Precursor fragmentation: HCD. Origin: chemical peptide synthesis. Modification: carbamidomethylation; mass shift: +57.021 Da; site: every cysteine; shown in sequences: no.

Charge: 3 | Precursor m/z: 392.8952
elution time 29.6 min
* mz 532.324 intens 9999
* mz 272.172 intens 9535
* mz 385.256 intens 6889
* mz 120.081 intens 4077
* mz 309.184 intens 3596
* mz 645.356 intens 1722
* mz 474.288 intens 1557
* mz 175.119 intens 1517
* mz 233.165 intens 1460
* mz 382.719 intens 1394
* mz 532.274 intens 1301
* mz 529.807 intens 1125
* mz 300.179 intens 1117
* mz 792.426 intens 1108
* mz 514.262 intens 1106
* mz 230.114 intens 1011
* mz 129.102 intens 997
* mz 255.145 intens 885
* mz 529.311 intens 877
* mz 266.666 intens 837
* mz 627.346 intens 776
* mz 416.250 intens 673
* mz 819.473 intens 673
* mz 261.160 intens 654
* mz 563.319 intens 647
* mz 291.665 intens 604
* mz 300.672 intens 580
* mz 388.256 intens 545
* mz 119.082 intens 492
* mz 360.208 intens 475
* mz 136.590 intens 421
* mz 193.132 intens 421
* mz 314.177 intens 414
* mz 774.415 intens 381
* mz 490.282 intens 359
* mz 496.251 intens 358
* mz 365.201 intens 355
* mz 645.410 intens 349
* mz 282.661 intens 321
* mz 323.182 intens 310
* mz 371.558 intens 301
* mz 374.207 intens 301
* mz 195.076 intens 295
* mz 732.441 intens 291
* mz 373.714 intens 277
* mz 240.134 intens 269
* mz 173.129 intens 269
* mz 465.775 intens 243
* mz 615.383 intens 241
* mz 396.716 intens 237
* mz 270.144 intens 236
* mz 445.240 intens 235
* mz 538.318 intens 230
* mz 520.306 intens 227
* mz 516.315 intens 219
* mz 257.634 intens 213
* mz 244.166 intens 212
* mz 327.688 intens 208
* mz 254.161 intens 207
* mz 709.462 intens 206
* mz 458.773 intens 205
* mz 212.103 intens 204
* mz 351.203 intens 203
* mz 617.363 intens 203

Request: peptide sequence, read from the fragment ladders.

The precursor m/z of 392.8952 at charge 3+ translates to a neutral mass of 1175.664 Da.

The y ladder begins at 19.018 (water plus a proton) and is read from the C-terminus:
y1 175.119: +156.101 = R
y2 272.172: +97.053 = P
y3 385.256: +113.084 = L/I
y4 532.324: +147.068 = F
y5 645.410: +113.086 = L/I
y6 732.441: +87.031 = S
y7 819.473: +87.032 = S
From the last y ion up to MH+: 357.20 = an unassigned stretch

b series (read from the N-terminus; start 1.007, a proton):
b2 230.114: +229.107 = possibly Q + T (order not shown)
b4 445.240: +215.126 = possibly K + S (order not shown)
b5 532.274: +87.034 = S
b6 645.356: +113.082 = L/I
b7 792.426: +147.070 = F
Whole peptide (MH+, less water) minus the last b ion: 366.23 = an unassigned stretch

b 230.114 plus y 819.473 differs from the neutral mass plus two protons by 128.09 = K

These steps get as far as [229.107]KSSLFLPR, leaving the gaps open. Each L may be isoleucine.

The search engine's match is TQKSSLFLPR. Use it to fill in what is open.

The gap of 229.107 is TQ, calculated 229.106.
The peptide's calculated mass is 1175.666 Da.

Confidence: near certain
Assignments: 120.081 is imm F | 136.590 is y2++ | 175.119 is y1 | 193.132 is y3++ | 212.103 is b2-H2O | 230.114 is b2 | 233.165 is int(LF-CO) | 254.161 is y2-H2O | 255.145 is y2-NH3 | 257.634 is b5-H2O++ | 261.160 is int(LF) | 266.666 is y4++ | 272.172 is y2 | 314.177 is b6-H2O++ | 323.182 is b6++ | 385.256 is y3 | 396.716 is b7++ | 416.250 is int(KSSL) | 445.240 is b4 | 465.775 is y8-NH3++ | 474.288 is y8++ | 514.262 is b5-H2O | 529.311 is y9-H2O++ | 529.807 is y9-NH3++ | 532.274 is b5 | 532.324 is y4 | 538.318 is y9++ | 617.363 is a6 | 627.346 is b6-H2O | 645.356 is b6 | 645.410 is y5 | 732.441 is y6 | 774.415 is b7-H2O | 792.426 is b7 | 819.473 is y7